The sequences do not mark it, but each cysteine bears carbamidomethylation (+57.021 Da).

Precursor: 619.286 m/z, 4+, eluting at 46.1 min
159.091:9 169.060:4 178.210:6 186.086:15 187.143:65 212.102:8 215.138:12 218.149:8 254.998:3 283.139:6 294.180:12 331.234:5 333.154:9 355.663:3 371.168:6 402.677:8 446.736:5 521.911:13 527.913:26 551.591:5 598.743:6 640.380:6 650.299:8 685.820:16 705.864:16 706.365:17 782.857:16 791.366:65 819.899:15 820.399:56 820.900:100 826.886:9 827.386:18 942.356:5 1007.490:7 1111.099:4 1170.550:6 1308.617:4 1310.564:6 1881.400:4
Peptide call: ANFMWTAAPNAEYDHDFAKFK (very strong)
Share of listed intensity explained: 36%
Protein's organism: Mycolicibacterium smegmatis
Identified fragments: imm W 159.091; b2-NH3 169.060; b2 186.086; int APN 283.139; y2 294.180; b3 333.154; y7++ 446.736; y13+++ 527.913; y14+++ 551.591; y5 640.380; y10++ 650.299; y11++ 685.820; y13-NH3++ 782.857; y13++ 791.366; y14++ 826.886; y8 1007.490; y9 1170.550

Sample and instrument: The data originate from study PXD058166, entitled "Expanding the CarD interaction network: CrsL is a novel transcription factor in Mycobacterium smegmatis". This sample is of Mycolicibacterium smegmatis origin. Recorded for this sample: material: cells; genotype: CarD-FLAG; treatment: anhydrotetracycline induction; dose: 1 ng/mL anhydrotetracycline; time: stationary phase (24 h); medium: Middlebrook 7H9 with 0.2% glycerol and 0.05% Tween 80; extract: anti-FLAG immunoprecipitation eluate. The sample was digested using trypsin. How were the spectra acquired? On Orbitrap Fusion Lumos, using HCD.